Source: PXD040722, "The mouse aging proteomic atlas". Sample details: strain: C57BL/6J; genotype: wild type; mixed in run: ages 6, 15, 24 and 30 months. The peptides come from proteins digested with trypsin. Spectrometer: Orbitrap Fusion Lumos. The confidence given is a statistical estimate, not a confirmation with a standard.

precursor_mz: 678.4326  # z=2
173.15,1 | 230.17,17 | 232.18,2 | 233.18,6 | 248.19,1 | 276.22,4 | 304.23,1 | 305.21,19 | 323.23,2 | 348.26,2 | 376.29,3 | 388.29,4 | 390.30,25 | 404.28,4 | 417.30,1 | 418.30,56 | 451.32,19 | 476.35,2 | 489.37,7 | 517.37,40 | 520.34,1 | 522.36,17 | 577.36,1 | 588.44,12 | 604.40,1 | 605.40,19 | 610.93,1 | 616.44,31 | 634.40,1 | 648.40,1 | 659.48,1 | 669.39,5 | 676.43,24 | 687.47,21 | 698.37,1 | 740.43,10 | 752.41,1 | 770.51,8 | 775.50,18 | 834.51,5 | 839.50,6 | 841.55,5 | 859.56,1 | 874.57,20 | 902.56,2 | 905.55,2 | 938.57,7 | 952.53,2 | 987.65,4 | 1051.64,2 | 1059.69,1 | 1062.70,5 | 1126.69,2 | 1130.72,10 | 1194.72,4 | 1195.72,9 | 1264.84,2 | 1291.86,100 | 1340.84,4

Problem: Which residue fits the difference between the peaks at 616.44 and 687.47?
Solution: Gap of 71.03 observed, consistent with residue mass 71.04 for alanine (A).

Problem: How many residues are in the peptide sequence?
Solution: Number of residues: 7.

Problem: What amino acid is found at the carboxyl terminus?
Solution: The residue is lysine (K).

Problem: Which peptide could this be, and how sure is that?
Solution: [TMTpro]-IVVAM[Oxidation]AK[TMTpro] - 0.99

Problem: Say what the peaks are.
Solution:
305.21: cleaved tag
390.30: a1
418.30: b1
451.32: y1
489.37: a2
517.37: b2
522.36: y2
588.44: a3
605.40: y3-CH4SO
616.44: b3
659.48: a4
669.39: y3
676.43: y4-CH4SO
687.47: b4
740.43: y4
770.51: b5-CH4SO
775.50: y5-CH4SO
834.51: b5
839.50: y5
841.55: b6-CH4SO
874.57: y6-CH4SO
905.55: b6
938.57: y6